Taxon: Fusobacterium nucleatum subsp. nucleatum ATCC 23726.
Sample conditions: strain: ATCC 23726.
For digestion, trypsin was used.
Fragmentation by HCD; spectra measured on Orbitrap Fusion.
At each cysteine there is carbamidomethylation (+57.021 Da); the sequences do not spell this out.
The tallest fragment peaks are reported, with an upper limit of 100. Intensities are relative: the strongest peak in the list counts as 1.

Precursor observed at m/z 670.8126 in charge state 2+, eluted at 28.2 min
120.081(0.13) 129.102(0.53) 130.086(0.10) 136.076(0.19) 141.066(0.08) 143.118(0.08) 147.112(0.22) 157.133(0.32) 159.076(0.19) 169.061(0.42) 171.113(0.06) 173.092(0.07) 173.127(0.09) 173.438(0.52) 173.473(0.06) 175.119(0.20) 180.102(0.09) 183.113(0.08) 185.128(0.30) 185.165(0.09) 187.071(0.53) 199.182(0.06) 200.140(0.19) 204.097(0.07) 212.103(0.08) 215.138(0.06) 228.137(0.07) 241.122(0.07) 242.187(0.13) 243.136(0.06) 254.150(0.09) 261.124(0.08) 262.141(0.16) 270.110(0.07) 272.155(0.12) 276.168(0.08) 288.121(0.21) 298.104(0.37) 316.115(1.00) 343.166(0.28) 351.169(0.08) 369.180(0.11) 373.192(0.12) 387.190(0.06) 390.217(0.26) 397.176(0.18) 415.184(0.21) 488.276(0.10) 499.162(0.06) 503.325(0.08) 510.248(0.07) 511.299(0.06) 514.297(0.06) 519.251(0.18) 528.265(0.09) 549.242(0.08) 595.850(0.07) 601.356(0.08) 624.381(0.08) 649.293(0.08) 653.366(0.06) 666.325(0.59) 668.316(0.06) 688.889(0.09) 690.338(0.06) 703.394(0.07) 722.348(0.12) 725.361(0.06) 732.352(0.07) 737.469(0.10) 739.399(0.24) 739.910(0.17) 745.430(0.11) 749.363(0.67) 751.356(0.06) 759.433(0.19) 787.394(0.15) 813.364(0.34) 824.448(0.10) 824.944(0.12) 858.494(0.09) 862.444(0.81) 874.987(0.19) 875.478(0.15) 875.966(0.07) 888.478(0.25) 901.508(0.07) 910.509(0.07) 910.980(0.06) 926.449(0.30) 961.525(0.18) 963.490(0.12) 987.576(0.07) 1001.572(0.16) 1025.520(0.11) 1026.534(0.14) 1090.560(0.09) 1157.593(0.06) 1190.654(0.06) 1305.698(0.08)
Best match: [Acetyl]-SGEVLM[Oxidation]FENTR [0.85]
Monoisotopic mass: 1339.6078 Da
Bond coverage: 9 of 10
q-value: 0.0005
Protein match: Phosphoglycerate kinase (pgk, Q8RFN7)
Position in protein: 108-118
Neutral mass: 1339.611 Da
Stretches of unproven order: S1-G2
Identified fragments:
- b3+, 316.115
- y7-CH4SO+, 862.444
- y6-CH4SO+, 749.363
- y5+, 666.325
- b2+, 187.071
- b2-H2O+, 169.061
- b3-H2O+, 298.104
- y6+, 813.364
- y7+, 926.449
- y3+, 390.217
- a3+, 288.121
- b4+, 415.184
- y1+, 175.119
- a2+, 159.076
- b4-H2O+, 397.176
- y4+, 519.251
- F immonium, 120.081
- y3-NH3+, 373.192
- y8+, 1025.520
- y9-CH4SO+, 1090.560
- b5+, 528.265
- y2+, 276.168
- y5-NH3+, 649.293
- b5-H2O+, 510.248
- a4+, 387.190